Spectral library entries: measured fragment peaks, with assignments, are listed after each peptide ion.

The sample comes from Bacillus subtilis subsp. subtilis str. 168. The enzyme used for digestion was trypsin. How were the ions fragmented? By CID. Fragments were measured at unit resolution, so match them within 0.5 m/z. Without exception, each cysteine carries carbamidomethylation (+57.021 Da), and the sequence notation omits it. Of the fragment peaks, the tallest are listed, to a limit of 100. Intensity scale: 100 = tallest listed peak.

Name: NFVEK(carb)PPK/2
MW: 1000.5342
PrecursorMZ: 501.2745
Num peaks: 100
156.1 2
172.1 2
175.1 10
186.1 1
214.1 8
216.1 2
217.1 4
234.1 29 a2
244.2 1
262.0 23 b2
263.1 1
271.1 12
276.2 1
282.2 2
288.2 1
299.2 2
315.0 1
317.1 1
327.2 3
341.2 22 y3
343.4 2
344.1 3 b3-NH3
353.3 2
361.1 29 b3
370.8 3
384.3 3
388.3 1
391.3 2
400.1 2
401.1 1
402.0 1
420.6 3
421.3 3
422.4 4
423.3 2
426.2 2
434.7 2
435.6 1
440.1 2
441.3 5
442.6 2
444.3 5 y7^2+
445.3 1
448.4 2
449.2 3
456.4 1
458.3 100
459.0 5
461.0 4
462.6 3
465.7 2
466.3 2
469.5 2
470.6 2
471.4 2
472.3 1
473.2 2
474.0 1
475.4 2
479.7 32
480.9 6
482.7 2
483.4 15
484.3 94
484.9 4
486.3 2
487.1 1
488.9 3
490.1 10 b4
492.1 21 p-H2O^2+
492.8 23
512.3 11 y4
572.4 2
573.4 2
585.6 1
598.4 2
623.4 3 y5-H2O
625.7 2
627.4 1
630.4 5
631.5 1
641.3 47 y5
642.0 2
643.3 1
644.2 5 b5-NH3
651.2 1
659.4 1
661.2 11 b5
697.4 3
721.4 2
722.4 2
723.4 3 y6-NH3
727.4 2
739.3 5
740.4 80 y6
741.1 5
742.3 2
868.5 3
869.5 1
897.7 3
How sure: fairly confident

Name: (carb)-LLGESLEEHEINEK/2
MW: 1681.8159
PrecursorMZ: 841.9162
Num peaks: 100
300.1 2
344.2 2
369.1 3
373.2 2
390.2 6 y3
456.2 2 b4
457.3 3
503.3 7 y4
508.4 3
525.3 3 b5-H2O
526.3 2
562.3 11
597.5 2
606.4 2
614.5 14 y10^2+
621.4 2
623.4 3
629.1 2
632.3 6 y5
633.4 2 y5 iso1
638.3 4 b6-H2O
661.6 3
678.7 2
690.3 2
691.3 3
693.5 2
698.5 2
707.4 17 y12^2+
719.4 2
736.5 5
751.2 2
754.8 3
755.7 4
758.3 3
764.0 33 y13^2+
768.9 2
769.6 13 y6
770.4 2 y6 iso1
775.6 5
784.8 2
797.6 2
798.6 13
802.7 4
806.4 3
811.3 14
812.1 4
813.4 2
815.5 2
820.5 100
821.6 2
823.3 3
824.5 27
825.5 3
833.1 13 p-H2O^2+
880.6 3
897.6 2
898.5 14 y7
899.6 3 y7 iso1
905.8 3
941.4 4
960.6 2
981.8 3
982.6 2
983.5 2
991.0 3
991.8 2
997.5 2
998.6 6
999.6 2
1008.6 2
1026.2 2
1027.5 17 y8
1028.5 4 y8 iso1
1034.3 2
1051.4 3 b9
1081.7 2
1091.7 2
1097.7 2
1117.8 2
1123.6 2 y9-NH3
1137.5 3
1140.6 7 y9
1163.6 3
1180.7 6 b10
1181.6 3 b10 iso1
1227.6 16 y10
1228.7 3 y10 iso1
1250.7 3
1276.6 5
1293.7 11 b11
1294.7 2 b11 iso1
1356.7 2 y11
1364.7 2
1380.7 2
1396.6 2
1407.8 3 b12
1413.7 10 y12
1414.7 2 y12 iso1
1519.6 3 b13-NH3
1536.7 4 b13
How sure: fairly confident

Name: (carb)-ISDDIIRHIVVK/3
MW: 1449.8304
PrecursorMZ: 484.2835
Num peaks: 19
157.1 2 b1
255.2 1
299.8 1
370.2 2
432.7 2
464.1 7
470.1 44
472.7 2
475.0 2
489.6 1
547.0 5 y9^2+
598.4 5
604.7 6 y10^2+
639.2 3
648.1 100 y11^2+
653.1 6 b11^2+
713.5 3
717.4 3
718.1 2
How sure: fairly confident

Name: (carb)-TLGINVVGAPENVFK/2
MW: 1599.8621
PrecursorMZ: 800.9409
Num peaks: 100
294.2 6 y2
315.3 7 b3
398.1 8
428.2 21 b4
435.4 7
542.6 8
641.4 73 b6
652.9 6
653.5 11
656.9 7
679.6 10
686.4 12
687.6 7
688.5 7
696.2 6
704.6 14
706.6 7
709.4 20
710.3 7
712.6 11
713.6 9
717.7 15
718.8 8
721.5 17
722.8 8
726.6 21
728.9 59 y14^2+
732.1 12
733.4 100 y6
734.4 7 y6 iso1
735.4 6
739.3 16
740.4 70 b7
741.6 6 b7 iso1
743.3 11
745.2 7
747.7 6
749.5 10
751.3 12
756.7 13
757.8 12
758.6 11
759.7 7
761.7 7
763.7 8
765.2 7
765.8 12
766.6 9
768.9 18
770.3 34
771.2 13
772.3 9
774.4 6
775.7 8
779.2 87
780.3 12
782.3 19
783.2 34
784.5 23
786.1 55
786.9 27
788.0 6
789.1 12
790.1 7
791.4 8
792.2 19 p-H2O^2+
821.5 8
861.5 94 y8
868.6 47 b9
871.4 8
876.3 8
886.7 6
897.7 7
899.1 6
911.8 6
914.7 26
915.6 11
920.1 6
921.1 8
923.0 6
936.3 10
943.8 8
948.6 6 b10-NH3
954.4 8
955.5 6
957.0 9
958.8 6
960.6 62 y9
965.5 7 b10
968.2 12
1005.6 8
1010.0 6
1028.7 18
1029.7 9
1062.0 8
1073.5 7
1121.8 7
1153.6 10
1173.6 31 y11
1307.9 22
How sure: fairly confident